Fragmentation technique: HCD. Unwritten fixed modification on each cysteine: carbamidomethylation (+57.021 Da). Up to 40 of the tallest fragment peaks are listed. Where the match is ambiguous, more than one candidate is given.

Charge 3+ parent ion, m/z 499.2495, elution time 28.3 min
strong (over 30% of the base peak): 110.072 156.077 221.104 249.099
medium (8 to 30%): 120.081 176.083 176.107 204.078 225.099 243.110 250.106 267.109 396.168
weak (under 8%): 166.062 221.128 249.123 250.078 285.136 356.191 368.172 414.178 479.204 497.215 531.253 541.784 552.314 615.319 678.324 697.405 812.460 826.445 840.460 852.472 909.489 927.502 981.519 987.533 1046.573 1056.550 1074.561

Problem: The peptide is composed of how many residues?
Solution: 13 residues.

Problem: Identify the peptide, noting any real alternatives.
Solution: EHFTEGSRPVLSH
ID confidence: high, 99%

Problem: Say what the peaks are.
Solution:
110.072	imm(H)
120.081	imm(F)
156.077	y1
221.128	internal FT-CO
225.099	y2-H2O
243.110	y2
249.099	b2-H2O
249.123	internal FT
267.109	b2
285.136	internal HF
356.191	y3
396.168	b3-H2O
414.178	b3
497.215	b4-H2O
541.784	y10^2
552.314	y5
615.319	y11^2
852.472	y8
981.519	y9

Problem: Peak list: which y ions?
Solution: y1, y2, y3, y5, y8, y9, y10 and y11.

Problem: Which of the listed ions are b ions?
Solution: b2 and b3.